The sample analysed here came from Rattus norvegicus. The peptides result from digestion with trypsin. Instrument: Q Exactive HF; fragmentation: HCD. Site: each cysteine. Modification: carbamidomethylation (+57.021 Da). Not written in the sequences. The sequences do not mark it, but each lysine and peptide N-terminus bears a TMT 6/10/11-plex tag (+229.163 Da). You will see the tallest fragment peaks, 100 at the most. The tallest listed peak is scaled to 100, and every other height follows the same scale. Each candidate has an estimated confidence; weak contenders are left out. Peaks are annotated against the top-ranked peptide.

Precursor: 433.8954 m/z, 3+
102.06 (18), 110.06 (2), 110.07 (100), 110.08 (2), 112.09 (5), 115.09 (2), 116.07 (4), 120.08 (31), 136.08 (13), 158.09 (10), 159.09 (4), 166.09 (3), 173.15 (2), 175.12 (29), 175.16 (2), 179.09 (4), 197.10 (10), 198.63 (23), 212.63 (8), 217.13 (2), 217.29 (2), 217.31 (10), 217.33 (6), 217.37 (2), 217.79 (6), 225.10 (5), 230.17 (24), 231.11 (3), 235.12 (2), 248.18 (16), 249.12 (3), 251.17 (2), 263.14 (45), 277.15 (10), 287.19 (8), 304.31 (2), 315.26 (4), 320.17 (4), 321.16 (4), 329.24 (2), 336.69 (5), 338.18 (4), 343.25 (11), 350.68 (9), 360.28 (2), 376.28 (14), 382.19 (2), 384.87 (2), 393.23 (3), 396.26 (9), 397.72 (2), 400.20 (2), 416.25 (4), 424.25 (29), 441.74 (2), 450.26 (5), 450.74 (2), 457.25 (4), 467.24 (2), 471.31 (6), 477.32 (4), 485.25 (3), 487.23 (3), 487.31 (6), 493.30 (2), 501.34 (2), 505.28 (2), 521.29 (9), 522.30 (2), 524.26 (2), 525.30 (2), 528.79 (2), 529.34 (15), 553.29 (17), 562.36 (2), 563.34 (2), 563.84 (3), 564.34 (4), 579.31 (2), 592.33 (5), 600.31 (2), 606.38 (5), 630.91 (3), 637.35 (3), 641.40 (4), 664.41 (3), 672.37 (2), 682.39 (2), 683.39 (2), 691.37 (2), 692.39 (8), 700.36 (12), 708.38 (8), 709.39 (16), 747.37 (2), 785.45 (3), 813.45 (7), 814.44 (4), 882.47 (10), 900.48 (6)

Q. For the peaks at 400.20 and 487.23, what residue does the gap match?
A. The gap amounts to 87.03; the matching residue is serine (S) at residue mass 87.03.

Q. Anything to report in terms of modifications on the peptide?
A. No.

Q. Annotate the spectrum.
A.
m/z 102.06: E immonium
m/z 110.07: H immonium
m/z 120.08: F immonium
m/z 166.09: y1
m/z 197.10: internal-SH-CO
m/z 212.63: b2^2+
m/z 225.10: internal-SH
m/z 230.17: tag ion
m/z 235.12: internal-HP
m/z 263.14: y2
m/z 277.15: b3^2+
m/z 287.19: b1
m/z 320.17: internal-LSH-H2O
m/z 338.18: internal-LSH
m/z 350.68: b4^2+
m/z 382.19: y3-H2O
m/z 396.26: a2
m/z 400.20: y3
m/z 424.25: b2
m/z 441.74: b6-H2O^2+
m/z 450.74: b6^2+
m/z 485.25: internal-FLSH
m/z 487.23: y4
m/z 525.30: a3
m/z 553.29: b3
m/z 600.31: y5
m/z 672.37: a4
m/z 700.36: b4
m/z 785.45: a5
m/z 813.45: b5
m/z 882.47: b6-H2O
m/z 900.48: b6

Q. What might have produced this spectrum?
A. GHEFLSHPF, probability 0.99

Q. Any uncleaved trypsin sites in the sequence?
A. None were missed.